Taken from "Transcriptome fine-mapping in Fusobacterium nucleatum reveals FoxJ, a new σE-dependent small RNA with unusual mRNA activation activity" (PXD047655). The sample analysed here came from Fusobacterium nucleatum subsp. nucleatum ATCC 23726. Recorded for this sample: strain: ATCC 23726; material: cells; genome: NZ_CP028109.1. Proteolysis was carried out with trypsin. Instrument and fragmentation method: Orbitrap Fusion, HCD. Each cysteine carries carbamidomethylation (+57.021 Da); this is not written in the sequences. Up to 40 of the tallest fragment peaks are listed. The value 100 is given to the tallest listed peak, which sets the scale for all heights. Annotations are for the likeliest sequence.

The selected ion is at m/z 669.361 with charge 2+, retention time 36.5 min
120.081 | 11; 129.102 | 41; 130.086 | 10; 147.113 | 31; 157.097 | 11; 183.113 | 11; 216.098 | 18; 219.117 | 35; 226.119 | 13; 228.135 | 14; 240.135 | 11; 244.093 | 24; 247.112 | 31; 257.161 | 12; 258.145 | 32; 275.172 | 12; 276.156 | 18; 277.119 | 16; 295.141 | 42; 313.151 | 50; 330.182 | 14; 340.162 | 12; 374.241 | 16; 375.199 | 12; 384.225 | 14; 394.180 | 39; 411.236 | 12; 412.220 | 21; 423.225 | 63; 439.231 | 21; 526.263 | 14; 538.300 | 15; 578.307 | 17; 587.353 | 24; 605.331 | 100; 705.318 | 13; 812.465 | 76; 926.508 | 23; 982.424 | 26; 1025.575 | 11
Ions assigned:
812.465,y8
313.151,b3
295.141,b3-H2O
129.102,y1-H2O
258.145,y2-NH3
147.113,y1
587.353,y6
926.508,y9
439.231,QVNP internal
412.220,b4
374.241,y3
538.300,PQGGVV internal
526.263,b5
384.225,a4
275.172,y2
340.162,NPQ internal
257.161,y2-H2O
157.097,a2
1025.575,y10
130.086,y1-NH3
Proposed sequence: PSQVNPQGGVVQK (high, 99%)
Molecular formula: C57H96N18O19 | Theoretical neutral mass: 1336.7099 Da | Stretches of unproven order: P1-Q3, P6-Q7, G8-V10